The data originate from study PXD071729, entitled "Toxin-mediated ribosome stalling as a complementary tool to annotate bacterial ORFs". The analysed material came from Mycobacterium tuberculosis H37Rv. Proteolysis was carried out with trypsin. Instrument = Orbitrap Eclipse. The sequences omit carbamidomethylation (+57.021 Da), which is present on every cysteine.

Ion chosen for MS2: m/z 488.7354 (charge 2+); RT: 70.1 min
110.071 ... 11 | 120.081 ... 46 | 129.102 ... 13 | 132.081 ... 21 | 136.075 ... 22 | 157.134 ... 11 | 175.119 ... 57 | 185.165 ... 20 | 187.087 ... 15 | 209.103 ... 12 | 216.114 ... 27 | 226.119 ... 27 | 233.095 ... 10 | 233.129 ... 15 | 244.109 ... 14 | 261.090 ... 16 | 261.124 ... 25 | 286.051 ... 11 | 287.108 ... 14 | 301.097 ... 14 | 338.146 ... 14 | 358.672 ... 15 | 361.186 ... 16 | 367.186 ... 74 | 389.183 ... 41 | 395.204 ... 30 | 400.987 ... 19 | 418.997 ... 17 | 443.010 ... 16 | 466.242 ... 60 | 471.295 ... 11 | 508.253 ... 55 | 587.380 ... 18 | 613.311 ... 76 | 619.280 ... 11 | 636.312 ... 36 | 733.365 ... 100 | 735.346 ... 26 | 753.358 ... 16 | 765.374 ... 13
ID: GWPQFADR
Confidence in the match: secure, 99%
Mods: none; Chemical formula: C45H61N13O12; Error: -0.0 ppm; Explained intensity: 45%; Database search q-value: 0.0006; Observed mass: 975.456 Da
What each peak is:
175.119	y_1
361.186	y_3
508.253	y_4
636.312	y_5
733.365	y_6
367.186	y_6(2+)
244.109	b_2
619.280	y_5-NH3
358.672	y_6-NH3(2+)
216.114	a_2
226.119	PQ internal
120.081	F immonium
Likely interfering peptide: AHELSAGSVFAGYR/3 at m/z 488.91, with b_2 209.103, b_3 338.146, y_3 395.204, y_4 466.242, y_5 613.311, b_8 753.358